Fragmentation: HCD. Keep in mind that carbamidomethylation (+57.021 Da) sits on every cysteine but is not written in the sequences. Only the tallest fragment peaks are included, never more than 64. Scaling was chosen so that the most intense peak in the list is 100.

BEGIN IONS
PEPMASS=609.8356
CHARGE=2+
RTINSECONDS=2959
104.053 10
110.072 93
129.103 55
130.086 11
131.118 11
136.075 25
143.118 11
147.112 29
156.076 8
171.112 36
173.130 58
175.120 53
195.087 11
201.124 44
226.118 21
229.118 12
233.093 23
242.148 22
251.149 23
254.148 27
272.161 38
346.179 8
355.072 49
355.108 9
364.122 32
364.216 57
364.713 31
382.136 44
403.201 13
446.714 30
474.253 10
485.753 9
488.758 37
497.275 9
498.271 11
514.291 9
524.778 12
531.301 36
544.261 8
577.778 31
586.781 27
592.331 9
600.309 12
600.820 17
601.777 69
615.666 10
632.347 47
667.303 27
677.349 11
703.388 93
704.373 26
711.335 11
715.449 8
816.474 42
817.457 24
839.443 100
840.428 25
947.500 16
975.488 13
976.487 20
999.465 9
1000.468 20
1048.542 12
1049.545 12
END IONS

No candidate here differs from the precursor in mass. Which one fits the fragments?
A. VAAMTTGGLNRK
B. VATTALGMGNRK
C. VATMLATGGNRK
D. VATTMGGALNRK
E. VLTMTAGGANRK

Answer: C, VATMLATGGNRK.

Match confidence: very strong, 99%
Marked peaks:
ion	m/z
y7	703.388
y1-H2O	129.103
y6	632.347
y8	816.474
b3	272.161
y5	531.301
b2	171.112
y1	147.112
b3-H2O	254.148
parent-H2O++	600.820
y9	947.500
b4	403.201
y10 iso1	1049.545
y10++	524.778
y10	1048.542
b5-H2O	498.271
y1-NH3	130.086
a2	143.118
Imm-M	104.053
y9++	474.253
internal TML	346.179